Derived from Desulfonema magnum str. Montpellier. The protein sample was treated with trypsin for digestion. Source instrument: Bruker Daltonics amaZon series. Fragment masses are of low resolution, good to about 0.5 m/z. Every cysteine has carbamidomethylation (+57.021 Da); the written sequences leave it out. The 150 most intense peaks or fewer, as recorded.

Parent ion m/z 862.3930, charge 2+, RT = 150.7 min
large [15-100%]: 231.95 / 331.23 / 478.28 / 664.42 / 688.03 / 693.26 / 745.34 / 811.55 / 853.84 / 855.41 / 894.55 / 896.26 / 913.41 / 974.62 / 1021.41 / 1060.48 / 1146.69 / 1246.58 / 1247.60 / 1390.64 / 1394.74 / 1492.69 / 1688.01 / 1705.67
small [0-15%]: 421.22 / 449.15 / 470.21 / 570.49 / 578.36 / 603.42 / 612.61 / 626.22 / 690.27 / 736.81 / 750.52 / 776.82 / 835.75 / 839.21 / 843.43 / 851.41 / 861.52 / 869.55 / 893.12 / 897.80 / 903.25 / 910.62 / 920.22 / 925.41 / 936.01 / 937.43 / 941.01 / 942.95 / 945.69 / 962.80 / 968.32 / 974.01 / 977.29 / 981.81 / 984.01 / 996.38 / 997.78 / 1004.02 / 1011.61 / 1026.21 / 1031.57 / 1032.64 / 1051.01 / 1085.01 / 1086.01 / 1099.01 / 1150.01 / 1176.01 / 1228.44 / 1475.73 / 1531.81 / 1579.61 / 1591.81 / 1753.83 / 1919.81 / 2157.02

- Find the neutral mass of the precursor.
  1722.771 Da, calculated as (m/z − 1.00728) × 2.

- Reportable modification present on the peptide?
  The answer is no.

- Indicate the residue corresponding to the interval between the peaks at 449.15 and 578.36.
  Observed difference: 129.21. Matching residue: glutamate (E). Residue mass: 129.04.

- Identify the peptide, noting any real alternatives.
  AYVDEDGYFWFVGR
Estimated probability: 99%

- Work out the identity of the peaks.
  y6 (811.55); y4 (478.28); y5 (664.42); b12 (1492.69); b8 (913.41); y12 2+ (745.34); b9 (1060.48); y11 (1390.64); precursor-H2O 2+ (853.84); b6 (693.26); b10 (1246.58); y3 (331.23); y9 (1146.69); b10 13C (1247.60); y7 (974.62); y8 (1031.57); b4 (449.15); y8 13C (1032.64); b5 (578.36); a4 (421.22); b10-H2O (1228.44); b12-NH3 (1475.73); b13-H2O (1531.81)